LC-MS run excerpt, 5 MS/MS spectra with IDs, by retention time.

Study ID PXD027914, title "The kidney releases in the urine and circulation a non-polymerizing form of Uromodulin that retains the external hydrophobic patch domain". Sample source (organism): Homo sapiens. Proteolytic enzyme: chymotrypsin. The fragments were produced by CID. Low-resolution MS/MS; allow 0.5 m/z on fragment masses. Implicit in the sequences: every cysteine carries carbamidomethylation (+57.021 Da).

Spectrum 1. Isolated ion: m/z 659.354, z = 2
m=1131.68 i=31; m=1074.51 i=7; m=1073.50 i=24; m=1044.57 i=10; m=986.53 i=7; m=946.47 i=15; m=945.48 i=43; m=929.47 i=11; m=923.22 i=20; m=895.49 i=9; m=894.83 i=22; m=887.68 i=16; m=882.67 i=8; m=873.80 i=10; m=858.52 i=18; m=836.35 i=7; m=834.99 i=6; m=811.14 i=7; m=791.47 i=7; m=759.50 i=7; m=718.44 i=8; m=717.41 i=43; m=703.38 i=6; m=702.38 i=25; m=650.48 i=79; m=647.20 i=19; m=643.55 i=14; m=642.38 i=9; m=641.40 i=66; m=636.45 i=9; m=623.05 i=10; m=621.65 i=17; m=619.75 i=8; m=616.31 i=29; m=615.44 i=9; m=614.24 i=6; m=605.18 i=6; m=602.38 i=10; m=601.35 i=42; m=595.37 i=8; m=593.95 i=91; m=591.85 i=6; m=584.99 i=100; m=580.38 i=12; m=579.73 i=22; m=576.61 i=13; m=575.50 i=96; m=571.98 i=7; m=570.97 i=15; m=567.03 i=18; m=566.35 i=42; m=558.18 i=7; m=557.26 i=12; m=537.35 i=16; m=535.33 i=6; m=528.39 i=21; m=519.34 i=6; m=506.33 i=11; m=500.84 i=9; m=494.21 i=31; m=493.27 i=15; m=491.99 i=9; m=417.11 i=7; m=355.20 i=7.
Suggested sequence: SVSVSRTPDGSLL, probability 99%
Backbone bonds with an ion: 10 of 12
Peak labels:
m=1131.68 i=31 y11; m=1074.51 i=7 b11 iso1; m=1073.50 i=24 b11; m=1044.57 i=10 y10; m=986.53 i=7 b10; m=946.47 i=15 y9 iso1; m=945.48 i=43 y9; m=929.47 i=11 b9; m=923.22 i=20 ?; m=895.49 i=9 ?; m=894.83 i=22 ?; m=887.68 i=16 ?; m=882.67 i=8 ?; m=873.80 i=10 ?; m=858.52 i=18 y8; m=836.35 i=7 ?; m=834.99 i=6 ?; m=811.14 i=7 ?; m=791.47 i=7 ?; m=759.50 i=7 ?; m=718.44 i=8 b7 iso1; m=717.41 i=43 b7; m=703.38 i=6 y7 iso1; m=702.38 i=25 y7; m=650.48 i=79 precursor-H2O²⁺; m=647.20 i=19 ?; m=643.55 i=14 ?; m=642.38 i=9 ?; m=641.40 i=66 ?; m=636.45 i=9 ?; m=623.05 i=10 ?; m=621.65 i=17 ?; m=619.75 i=8 ?; m=616.31 i=29 b6; m=615.44 i=9 ?; m=614.24 i=6 ?; m=605.18 i=6 ?; m=602.38 i=10 y6 iso1; m=601.35 i=42 y6; m=595.37 i=8 ?; m=593.95 i=91 b12²⁺; m=591.85 i=6 ?; m=584.99 i=100 ?; m=580.38 i=12 ?; m=579.73 i=22 ?; m=576.61 i=13 ?; m=575.50 i=96 ?; m=571.98 i=7 ?; m=570.97 i=15 ?; m=567.03 i=18 ?; m=566.35 i=42 y11²⁺; m=558.18 i=7 ?; m=557.26 i=12 ?; m=537.35 i=16 b11²⁺; m=535.33 i=6 ?; m=528.39 i=21 ?; m=519.34 i=6 ?; m=506.33 i=11 ?; m=500.84 i=9 ?; m=494.21 i=31 ?; m=493.27 i=15 ?; m=491.99 i=9 ?; m=417.11 i=7 ?; m=355.20 i=7 b4-H2O.

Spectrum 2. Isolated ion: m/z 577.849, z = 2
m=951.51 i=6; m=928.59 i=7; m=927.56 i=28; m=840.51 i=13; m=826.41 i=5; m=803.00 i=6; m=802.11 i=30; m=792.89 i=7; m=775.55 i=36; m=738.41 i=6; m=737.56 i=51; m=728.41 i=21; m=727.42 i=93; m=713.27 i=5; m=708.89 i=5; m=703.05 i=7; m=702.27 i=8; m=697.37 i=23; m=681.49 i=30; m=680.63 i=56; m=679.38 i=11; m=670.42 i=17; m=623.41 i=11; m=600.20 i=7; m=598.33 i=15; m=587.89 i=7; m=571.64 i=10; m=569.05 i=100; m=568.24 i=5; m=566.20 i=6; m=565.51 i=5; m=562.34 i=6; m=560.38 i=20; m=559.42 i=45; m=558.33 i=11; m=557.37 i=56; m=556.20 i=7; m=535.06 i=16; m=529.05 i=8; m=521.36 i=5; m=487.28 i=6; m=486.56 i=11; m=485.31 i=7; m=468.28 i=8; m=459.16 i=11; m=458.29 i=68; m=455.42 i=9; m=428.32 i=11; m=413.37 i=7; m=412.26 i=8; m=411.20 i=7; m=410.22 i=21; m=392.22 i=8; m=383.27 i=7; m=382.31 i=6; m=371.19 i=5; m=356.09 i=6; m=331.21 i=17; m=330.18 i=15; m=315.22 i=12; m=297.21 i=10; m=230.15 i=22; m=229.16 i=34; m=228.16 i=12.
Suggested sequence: INSIGIVPSVR, probability 99%
Backbone bonds with an ion: 7 of 10
Peak labels:
m=951.51 i=6 ?; m=928.59 i=7 y9 iso1; m=927.56 i=28 y9; m=840.51 i=13 y8; m=826.41 i=5 ?; m=803.00 i=6 ?; m=802.11 i=30 ?; m=792.89 i=7 ?; m=775.55 i=36 ?; m=738.41 i=6 ?; m=737.56 i=51 ?; m=728.41 i=21 y7 iso1; m=727.42 i=93 y7; m=713.27 i=5 ?; m=708.89 i=5 ?; m=703.05 i=7 ?; m=702.27 i=8 ?; m=697.37 i=23 b7; m=681.49 i=30 ?; m=680.63 i=56 ?; m=679.38 i=11 b7-H2O; m=670.42 i=17 y6; m=623.41 i=11 ?; m=600.20 i=7 ?; m=598.33 i=15 b6; m=587.89 i=7 ?; m=571.64 i=10 ?; m=569.05 i=100 precursor-H2O²⁺; m=568.24 i=5 ?; m=566.20 i=6 ?; m=565.51 i=5 ?; m=562.34 i=6 ?; m=560.38 i=20 ?; m=559.42 i=45 ?; m=558.33 i=11 y5 iso1; m=557.37 i=56 y5; m=556.20 i=7 ?; m=535.06 i=16 ?; m=529.05 i=8 ?; m=521.36 i=5 y10²⁺; m=487.28 i=6 ?; m=486.56 i=11 ?; m=485.31 i=7 b5; m=468.28 i=8 b5-NH3; m=459.16 i=11 y4 iso1; m=458.29 i=68 y4; m=455.42 i=9 y9-H2O²⁺; m=428.32 i=11 b4; m=413.37 i=7 ?; m=412.26 i=8 ?; m=411.20 i=7 ?; m=410.22 i=21 b4-H2O; m=392.22 i=8 ?; m=383.27 i=7 ?; m=382.31 i=6 ?; m=371.19 i=5 ?; m=356.09 i=6 ?; m=331.21 i=17 ?; m=330.18 i=15 ?; m=315.22 i=12 b3; m=297.21 i=10 b3-H2O; m=230.15 i=22 ?; m=229.16 i=34 ?; m=228.16 i=12 b2.

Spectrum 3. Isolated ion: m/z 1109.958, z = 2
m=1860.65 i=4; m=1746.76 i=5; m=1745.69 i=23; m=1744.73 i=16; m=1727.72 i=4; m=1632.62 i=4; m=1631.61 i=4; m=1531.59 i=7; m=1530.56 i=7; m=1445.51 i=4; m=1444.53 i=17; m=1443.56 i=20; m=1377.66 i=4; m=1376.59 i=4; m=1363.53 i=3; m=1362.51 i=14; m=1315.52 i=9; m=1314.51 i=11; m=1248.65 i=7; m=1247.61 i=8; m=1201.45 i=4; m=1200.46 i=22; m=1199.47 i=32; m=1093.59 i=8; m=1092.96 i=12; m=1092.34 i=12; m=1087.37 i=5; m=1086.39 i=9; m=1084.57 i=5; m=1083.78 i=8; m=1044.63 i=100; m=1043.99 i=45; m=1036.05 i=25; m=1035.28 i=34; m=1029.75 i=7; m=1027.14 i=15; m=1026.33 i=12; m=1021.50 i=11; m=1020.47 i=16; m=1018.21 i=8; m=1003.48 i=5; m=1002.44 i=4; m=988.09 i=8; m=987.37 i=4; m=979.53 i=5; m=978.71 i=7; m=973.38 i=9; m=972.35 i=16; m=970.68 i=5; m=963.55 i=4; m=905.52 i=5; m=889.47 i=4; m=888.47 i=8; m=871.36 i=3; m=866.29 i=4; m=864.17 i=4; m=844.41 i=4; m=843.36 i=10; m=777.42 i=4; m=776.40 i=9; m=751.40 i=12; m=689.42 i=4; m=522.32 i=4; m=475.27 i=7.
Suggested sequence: HTMDDNEENLDESTIDNLN, probability 99%
Backbone bonds with an ion: 11 of 18
Peak labels:
m=1860.65 i=4 ?; m=1746.76 i=5 ?; m=1745.69 i=23 ?; m=1744.73 i=16 b15; m=1727.72 i=4 b15-NH3; m=1632.62 i=4 b14 iso1; m=1631.61 i=4 b14; m=1531.59 i=7 b13 iso1; m=1530.56 i=7 b13; m=1445.51 i=4 ?; m=1444.53 i=17 b12 iso1; m=1443.56 i=20 b12; m=1377.66 i=4 y12 iso1; m=1376.59 i=4 y12; m=1363.53 i=3 ?; m=1362.51 i=14 ?; m=1315.52 i=9 b11 iso1; m=1314.51 i=11 b11; m=1248.65 i=7 y11 iso1; m=1247.61 i=8 y11; m=1201.45 i=4 ?; m=1200.46 i=22 b10 iso1; m=1199.47 i=32 b10; m=1093.59 i=8 ?; m=1092.96 i=12 ?; m=1092.34 i=12 ?; m=1087.37 i=5 b9 iso1; m=1086.39 i=9 b9; m=1084.57 i=5 ?; m=1083.78 i=8 ?; m=1044.63 i=100 ?; m=1043.99 i=45 b18²⁺; m=1036.05 i=25 ?; m=1035.28 i=34 ?; m=1029.75 i=7 ?; m=1027.14 i=15 ?; m=1026.33 i=12 ?; m=1021.50 i=11 y9 iso1; m=1020.47 i=16 y9; m=1018.21 i=8 ?; m=1003.48 i=5 y9-NH3; m=1002.44 i=4 y9-H2O; m=988.09 i=8 ?; m=987.37 i=4 b17²⁺; m=979.53 i=5 ?; m=978.71 i=7 ?; m=973.38 i=9 b8 iso1; m=972.35 i=16 b8; m=970.68 i=5 ?; m=963.55 i=4 ?; m=905.52 i=5 y8; m=889.47 i=4 y8-NH3 iso1; m=888.47 i=8 y8-NH3; m=871.36 i=3 ?; m=866.29 i=4 ?; m=864.17 i=4 ?; m=844.41 i=4 b7 iso1; m=843.36 i=10 b7; m=777.42 i=4 y7 iso1; m=776.40 i=9 y7; m=751.40 i=12 ?; m=689.42 i=4 y6; m=522.32 i=4 ?; m=475.27 i=7 y4.

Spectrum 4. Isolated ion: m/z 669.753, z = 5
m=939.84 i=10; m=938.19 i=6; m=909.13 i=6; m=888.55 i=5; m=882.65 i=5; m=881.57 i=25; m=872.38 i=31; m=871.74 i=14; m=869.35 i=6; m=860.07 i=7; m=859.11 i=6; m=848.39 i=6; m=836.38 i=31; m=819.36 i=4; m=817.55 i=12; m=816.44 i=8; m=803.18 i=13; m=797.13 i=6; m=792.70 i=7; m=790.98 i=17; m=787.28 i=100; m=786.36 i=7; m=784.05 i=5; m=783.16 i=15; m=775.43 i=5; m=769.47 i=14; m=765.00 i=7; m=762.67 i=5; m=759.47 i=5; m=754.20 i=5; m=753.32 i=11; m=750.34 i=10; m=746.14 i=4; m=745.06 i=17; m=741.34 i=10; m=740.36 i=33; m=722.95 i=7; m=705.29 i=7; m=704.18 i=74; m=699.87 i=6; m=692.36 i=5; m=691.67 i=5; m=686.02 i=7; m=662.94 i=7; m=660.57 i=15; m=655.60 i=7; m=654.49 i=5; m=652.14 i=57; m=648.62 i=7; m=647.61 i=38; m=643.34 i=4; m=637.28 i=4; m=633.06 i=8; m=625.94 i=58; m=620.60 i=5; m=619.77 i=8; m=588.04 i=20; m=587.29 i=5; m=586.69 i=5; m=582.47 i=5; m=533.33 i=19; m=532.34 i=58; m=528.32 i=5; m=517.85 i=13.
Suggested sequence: AKADAAPDEKVLDSGFREIENKAIQDPRLF at M+1, probability 90%
Backbone bonds with an ion: 9 of 29
Peak labels:
m=939.84 i=10 y24³⁺; m=938.19 i=6 ?; m=909.13 i=6 ?; m=888.55 i=5 y7; m=882.65 i=5 ?; m=881.57 i=25 ?; m=872.38 i=31 ?; m=871.74 i=14 ?; m=869.35 i=6 b9; m=860.07 i=7 ?; m=859.11 i=6 ?; m=848.39 i=6 ?; m=836.38 i=31 ?; m=819.36 i=4 ?; m=817.55 i=12 ?; m=816.44 i=8 ?; m=803.18 i=13 ?; m=797.13 i=6 ?; m=792.70 i=7 ?; m=790.98 i=17 ?; m=787.28 i=100 ?; m=786.36 i=7 ?; m=784.05 i=5 ?; m=783.16 i=15 ?; m=775.43 i=5 y6; m=769.47 i=14 ?; m=765.00 i=7 ?; m=762.67 i=5 ?; m=759.47 i=5 ?; m=754.20 i=5 ?; m=753.32 i=11 b21³⁺; m=750.34 i=10 y19³⁺; m=746.14 i=4 ?; m=745.06 i=17 ?; m=741.34 i=10 b8 iso1; m=740.36 i=33 b8; m=722.95 i=7 ?; m=705.29 i=7 ?; m=704.18 i=74 ?; m=699.87 i=6 ?; m=692.36 i=5 ?; m=691.67 i=5 ?; m=686.02 i=7 ?; m=662.94 i=7 ?; m=660.57 i=15 ?; m=655.60 i=7 ?; m=654.49 i=5 ?; m=652.14 i=57 ?; m=648.62 i=7 y5 iso1; m=647.61 i=38 y5; m=643.34 i=4 ?; m=637.28 i=4 ?; m=633.06 i=8 ?; m=625.94 i=58 ?; m=620.60 i=5 ?; m=619.77 i=8 ?; m=588.04 i=20 ?; m=587.29 i=5 ?; m=586.69 i=5 ?; m=582.47 i=5 ?; m=533.33 i=19 y4 iso1; m=532.34 i=58 y4; m=528.32 i=5 b6; m=517.85 i=13 ?.

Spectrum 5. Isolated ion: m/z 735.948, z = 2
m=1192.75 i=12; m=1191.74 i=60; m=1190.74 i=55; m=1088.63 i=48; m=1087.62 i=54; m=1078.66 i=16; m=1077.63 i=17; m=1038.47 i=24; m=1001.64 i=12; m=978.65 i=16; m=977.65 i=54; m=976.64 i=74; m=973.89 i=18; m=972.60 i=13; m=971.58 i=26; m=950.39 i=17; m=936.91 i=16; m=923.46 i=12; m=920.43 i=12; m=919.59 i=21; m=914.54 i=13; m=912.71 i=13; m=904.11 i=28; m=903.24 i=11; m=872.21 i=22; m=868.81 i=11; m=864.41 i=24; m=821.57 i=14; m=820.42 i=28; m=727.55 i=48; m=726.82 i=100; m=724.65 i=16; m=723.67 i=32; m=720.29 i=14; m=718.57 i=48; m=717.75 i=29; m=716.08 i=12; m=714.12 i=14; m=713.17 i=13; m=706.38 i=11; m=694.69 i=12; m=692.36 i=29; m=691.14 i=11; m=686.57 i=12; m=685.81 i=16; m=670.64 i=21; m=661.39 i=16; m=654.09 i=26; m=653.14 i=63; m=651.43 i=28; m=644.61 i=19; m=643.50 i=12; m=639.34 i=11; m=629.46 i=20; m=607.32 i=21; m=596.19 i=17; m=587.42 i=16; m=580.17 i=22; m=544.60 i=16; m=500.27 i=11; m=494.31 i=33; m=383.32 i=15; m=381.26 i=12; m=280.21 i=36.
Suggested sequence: VLVAPAGRLVTINF at M+1, probability 99%
Backbone bonds with an ion: 8 of 13
Peak labels:
m=1192.75 i=12 ?; m=1191.74 i=60 ?; m=1190.74 i=55 b12; m=1088.63 i=48 ?; m=1087.62 i=54 y10; m=1078.66 i=16 ?; m=1077.63 i=17 b11; m=1038.47 i=24 ?; m=1001.64 i=12 ?; m=978.65 i=16 ?; m=977.65 i=54 b10 iso1; m=976.64 i=74 b10; m=973.89 i=18 ?; m=972.60 i=13 ?; m=971.58 i=26 ?; m=950.39 i=17 ?; m=936.91 i=16 ?; m=923.46 i=12 ?; m=920.43 i=12 y8 iso1; m=919.59 i=21 y8; m=914.54 i=13 ?; m=912.71 i=13 ?; m=904.11 i=28 ?; m=903.24 i=11 ?; m=872.21 i=22 ?; m=868.81 i=11 ?; m=864.41 i=24 ?; m=821.57 i=14 ?; m=820.42 i=28 ?; m=727.55 i=48 ?; m=726.82 i=100 precursor-H2O²⁺; m=724.65 i=16 ?; m=723.67 i=32 ?; m=720.29 i=14 ?; m=718.57 i=48 ?; m=717.75 i=29 ?; m=716.08 i=12 ?; m=714.12 i=14 ?; m=713.17 i=13 ?; m=706.38 i=11 y6; m=694.69 i=12 ?; m=692.36 i=29 ?; m=691.14 i=11 ?; m=686.57 i=12 ?; m=685.81 i=16 ?; m=670.64 i=21 ?; m=661.39 i=16 ?; m=654.09 i=26 ?; m=653.14 i=63 b13²⁺; m=651.43 i=28 ?; m=644.61 i=19 ?; m=643.50 i=12 ?; m=639.34 i=11 ?; m=629.46 i=20 y12²⁺; m=607.32 i=21 ?; m=596.19 i=17 ?; m=587.42 i=16 ?; m=580.17 i=22 ?; m=544.60 i=16 ?; m=500.27 i=11 ?; m=494.31 i=33 y4; m=383.32 i=15 b4; m=381.26 i=12 ?; m=280.21 i=36 y2.